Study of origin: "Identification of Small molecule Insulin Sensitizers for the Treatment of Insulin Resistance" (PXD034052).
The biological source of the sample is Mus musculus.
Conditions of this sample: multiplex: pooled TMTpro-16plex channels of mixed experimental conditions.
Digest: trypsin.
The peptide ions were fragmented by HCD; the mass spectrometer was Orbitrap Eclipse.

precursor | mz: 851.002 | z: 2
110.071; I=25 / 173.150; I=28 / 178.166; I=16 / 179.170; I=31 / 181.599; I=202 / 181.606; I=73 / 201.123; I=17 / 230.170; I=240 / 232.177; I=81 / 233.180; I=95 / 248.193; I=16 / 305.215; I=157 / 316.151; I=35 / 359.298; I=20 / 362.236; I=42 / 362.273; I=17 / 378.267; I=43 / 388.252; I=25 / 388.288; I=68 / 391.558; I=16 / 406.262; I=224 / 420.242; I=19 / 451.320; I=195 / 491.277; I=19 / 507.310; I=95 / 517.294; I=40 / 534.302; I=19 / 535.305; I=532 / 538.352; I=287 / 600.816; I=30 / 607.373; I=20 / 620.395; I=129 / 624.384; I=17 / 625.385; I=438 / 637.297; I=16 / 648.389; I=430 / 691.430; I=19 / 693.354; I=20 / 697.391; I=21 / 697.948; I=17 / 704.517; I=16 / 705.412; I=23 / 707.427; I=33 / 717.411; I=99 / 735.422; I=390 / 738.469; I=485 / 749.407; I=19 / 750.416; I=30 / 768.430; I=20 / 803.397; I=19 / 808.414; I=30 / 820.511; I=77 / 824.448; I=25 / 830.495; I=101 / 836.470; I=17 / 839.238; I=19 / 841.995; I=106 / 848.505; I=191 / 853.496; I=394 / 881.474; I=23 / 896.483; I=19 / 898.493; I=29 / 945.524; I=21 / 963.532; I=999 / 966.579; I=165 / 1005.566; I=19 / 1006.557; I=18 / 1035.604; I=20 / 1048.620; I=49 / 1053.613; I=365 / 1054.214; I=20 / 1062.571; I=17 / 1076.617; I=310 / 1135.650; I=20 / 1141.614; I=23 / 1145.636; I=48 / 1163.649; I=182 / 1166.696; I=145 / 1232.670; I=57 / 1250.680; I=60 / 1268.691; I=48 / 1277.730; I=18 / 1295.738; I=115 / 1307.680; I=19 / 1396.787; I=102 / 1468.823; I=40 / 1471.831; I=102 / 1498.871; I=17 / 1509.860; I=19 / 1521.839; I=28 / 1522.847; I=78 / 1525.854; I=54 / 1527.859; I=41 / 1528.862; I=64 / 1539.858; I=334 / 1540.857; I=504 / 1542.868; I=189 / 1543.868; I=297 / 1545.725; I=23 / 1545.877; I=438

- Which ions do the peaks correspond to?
  201.123 (internal IS) | 305.215 (intact tag) | 316.151 (internal SID) | 378.267 (a1) | 406.262 (b1) | 451.320 (y1) | 507.310 (a2) | 517.294 (b2-H2O) | 535.305 (b2) | 538.352 (y2) | 607.373 (y3-H2O) | 620.395 (a3) | 625.385 (y3) | 648.389 (b3) | 707.427 (a4) | 717.411 (b4-H2O) | 735.422 (b4) | 738.469 (y4) | 820.511 (a5) | 830.495 (b5-H2O) | 836.470 (y5-NH3) | 841.995 (p-H2O 2+) | 848.505 (b5) | 853.496 (y5) | 945.524 (b6-H2O) | 963.532 (b6) | 966.579 (y6) | 1035.604 (y7-H2O) | 1048.620 (a7) | 1053.613 (y7) | 1076.617 (b7) | 1135.650 (a8) | 1145.636 (b8-H2O) | 1163.649 (b8) | 1166.696 (y8) | 1232.670 (b9-H2O) | 1250.680 (b9) | 1277.730 (y9-H2O) | 1295.738 (y9)

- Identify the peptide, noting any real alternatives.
  - (tmtpro)-TEISIDISSK(tmtpro) (confidence 0.99)

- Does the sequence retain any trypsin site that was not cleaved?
  There are none.

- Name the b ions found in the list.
  b1, b2, b3, b4, b5, b6, b7, b8 and b9.

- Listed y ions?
  y1, y2, y3, y4, y5, y6, y7, y8 and y9.